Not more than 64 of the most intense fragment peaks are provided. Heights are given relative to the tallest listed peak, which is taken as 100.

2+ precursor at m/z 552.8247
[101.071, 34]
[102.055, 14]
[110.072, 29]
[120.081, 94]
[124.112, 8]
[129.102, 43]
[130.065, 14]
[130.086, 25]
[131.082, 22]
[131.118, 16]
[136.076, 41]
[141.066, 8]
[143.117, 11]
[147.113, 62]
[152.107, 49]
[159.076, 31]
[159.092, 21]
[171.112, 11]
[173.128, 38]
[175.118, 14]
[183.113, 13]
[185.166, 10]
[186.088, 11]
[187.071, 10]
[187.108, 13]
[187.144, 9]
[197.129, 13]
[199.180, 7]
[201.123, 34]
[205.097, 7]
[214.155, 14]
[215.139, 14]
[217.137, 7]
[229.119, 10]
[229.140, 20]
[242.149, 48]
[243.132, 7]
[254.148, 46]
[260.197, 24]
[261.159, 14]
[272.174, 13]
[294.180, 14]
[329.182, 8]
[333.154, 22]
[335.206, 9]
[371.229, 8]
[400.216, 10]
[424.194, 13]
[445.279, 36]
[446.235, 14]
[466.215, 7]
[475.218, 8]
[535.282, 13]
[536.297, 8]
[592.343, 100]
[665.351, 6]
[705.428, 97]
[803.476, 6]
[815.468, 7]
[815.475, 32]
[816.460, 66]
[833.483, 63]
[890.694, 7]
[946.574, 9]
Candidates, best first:
#1 ASIQLFGQLK [very strong]
Modifications: none; Mass error: +0.9 ppm; Explained intensity: 66%; Protein: DnaJ homolog subfamily C member 10 (dnajc10, A4IG47); Protein positions: 489-498; Neutral mass: 1103.635 Da; Residues whose order the peaks leave open: A1-S2, G7-Q8
Fragment ions:
y5 592.343
y6 705.428
immonium F 120.081
y7-NH3 816.460
y7 833.483
y1 147.113
internal IQ 242.149
b3-H2O 254.148
y1-H2O 129.102
internal SI-CO 173.128
y4 445.279
immonium Q 101.071
internal SI 201.123
b2 159.076
y1-NH3 130.086
y2 260.197
a2 131.082
internal FGQ 333.154
internal IQ-CO 214.155
internal LF 261.159
internal SI-H2O 183.113
internal GQ 186.088
b4 400.216
y8 946.574
b2-H2O 141.066
internal SIQ 329.182
y3-NH3 371.229
internal FG 205.097

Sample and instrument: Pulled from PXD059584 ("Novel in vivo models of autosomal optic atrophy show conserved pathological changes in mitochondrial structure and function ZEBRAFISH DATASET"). Biological source: Danio rerio. Recorded for this sample: material: larval heads. Peptides were produced with trypsin as the protease. MS/MS acquired on Q Exactive. Fragment peaks have been charge-reduced to 1+ wherever their charge could be determined.